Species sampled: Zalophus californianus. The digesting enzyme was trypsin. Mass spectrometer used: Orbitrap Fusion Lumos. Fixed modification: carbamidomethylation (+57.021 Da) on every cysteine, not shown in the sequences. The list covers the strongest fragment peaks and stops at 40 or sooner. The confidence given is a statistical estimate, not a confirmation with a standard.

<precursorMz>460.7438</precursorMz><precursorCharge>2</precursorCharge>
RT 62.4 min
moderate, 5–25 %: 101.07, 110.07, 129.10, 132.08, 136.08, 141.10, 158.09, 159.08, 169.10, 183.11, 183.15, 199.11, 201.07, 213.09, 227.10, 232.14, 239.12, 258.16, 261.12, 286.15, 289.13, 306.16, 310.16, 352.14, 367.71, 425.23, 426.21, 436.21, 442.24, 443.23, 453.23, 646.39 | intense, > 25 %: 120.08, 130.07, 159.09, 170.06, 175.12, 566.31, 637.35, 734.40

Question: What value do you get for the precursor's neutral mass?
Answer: Computed: 919.473 Da. Method: (m/z − 1.00728) × 2.

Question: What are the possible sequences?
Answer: WPAIFMR, probability 99%

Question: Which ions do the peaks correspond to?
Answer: 159.09: immonium W, 734.40: y6, 175.12: y1, 637.35: y5, 566.31: y4, 120.08: immonium F, 453.23: y3, 169.10: int(PA), 158.09: y1-NH3, 306.16: y2, 141.10: int(PA-CO), 367.71: y6(2+), 436.21: y3-NH3, 289.13: y2-NH3